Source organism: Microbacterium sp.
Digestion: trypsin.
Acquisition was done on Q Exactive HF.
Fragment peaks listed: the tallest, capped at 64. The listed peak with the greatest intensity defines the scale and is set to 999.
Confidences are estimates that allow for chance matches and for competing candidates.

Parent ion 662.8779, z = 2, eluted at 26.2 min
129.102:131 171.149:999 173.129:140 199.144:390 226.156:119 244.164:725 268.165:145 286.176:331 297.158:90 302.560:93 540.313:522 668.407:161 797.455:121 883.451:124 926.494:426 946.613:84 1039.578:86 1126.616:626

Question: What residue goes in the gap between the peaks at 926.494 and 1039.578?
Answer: A residue mass of 113.084, that of leucine or isoleucine (L/I), matches the observed gap of 113.084.

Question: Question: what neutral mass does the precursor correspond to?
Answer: Applying (m/z − 1.00728) × 2 yields 1323.741 Da.

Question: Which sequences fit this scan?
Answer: VVSLEEKPAQPK
Reliability: confident, 99%

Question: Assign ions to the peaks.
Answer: 129.102: y1-H2O | 171.149: a2 | 199.144: b2 | 226.156: y2-H2O | 244.164: y2 | 268.165: b3-H2O | 286.176: b3 | 297.158: internal PAQ | 540.313: y5 | 668.407: y6 | 797.455: y7 | 926.494: y8 | 1039.578: y9 | 1126.616: y10

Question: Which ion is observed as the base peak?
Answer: The peak at m/z 171.149 belongs to a2, i.e. the first 2 residues (VV), charge 1+, minus CO.

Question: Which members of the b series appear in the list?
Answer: b2 and b3.

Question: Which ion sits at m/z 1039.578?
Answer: The m/z 1039.578 peak is y9, meaning the last 9 residues (LEEKPAQPK), charge 1+.